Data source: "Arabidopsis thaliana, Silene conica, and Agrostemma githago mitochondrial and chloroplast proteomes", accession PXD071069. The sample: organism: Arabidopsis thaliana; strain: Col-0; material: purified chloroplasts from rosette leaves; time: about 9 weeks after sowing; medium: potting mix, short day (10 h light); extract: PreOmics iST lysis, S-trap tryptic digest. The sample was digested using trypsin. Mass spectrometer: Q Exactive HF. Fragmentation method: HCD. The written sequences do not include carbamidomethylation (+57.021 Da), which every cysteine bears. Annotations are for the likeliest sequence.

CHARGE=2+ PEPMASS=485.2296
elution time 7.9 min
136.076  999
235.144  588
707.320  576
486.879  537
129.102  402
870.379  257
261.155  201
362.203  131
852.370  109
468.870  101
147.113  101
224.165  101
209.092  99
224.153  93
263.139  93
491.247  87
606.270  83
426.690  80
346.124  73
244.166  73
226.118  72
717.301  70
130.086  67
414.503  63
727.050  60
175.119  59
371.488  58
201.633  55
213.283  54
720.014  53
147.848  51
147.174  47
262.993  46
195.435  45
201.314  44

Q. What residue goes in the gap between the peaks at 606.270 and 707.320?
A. Here the gap is 101.050, a match for threonine (T) with its residue mass of 101.048.

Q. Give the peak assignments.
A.
147.113 → y1 +K
261.155 → y2 +N
362.203 → y3 +T
491.247 → y4 +E
606.270 → y5 +D
707.320 → y6 +T
870.379 → y7 +Y
263.139 → b2 +VY
129.102 → y1-18
130.086 → y1-17
852.370 → y7-18
426.690 → y7-18(2+)
235.144 → a2
346.124 → int TDE
136.076 → imm. Y

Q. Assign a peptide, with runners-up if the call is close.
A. VYTDETNK (prob. 0.99)

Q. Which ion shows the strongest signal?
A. The identity of the m/z 136.076 peak is imm. Y: the immonium ion of tyrosine.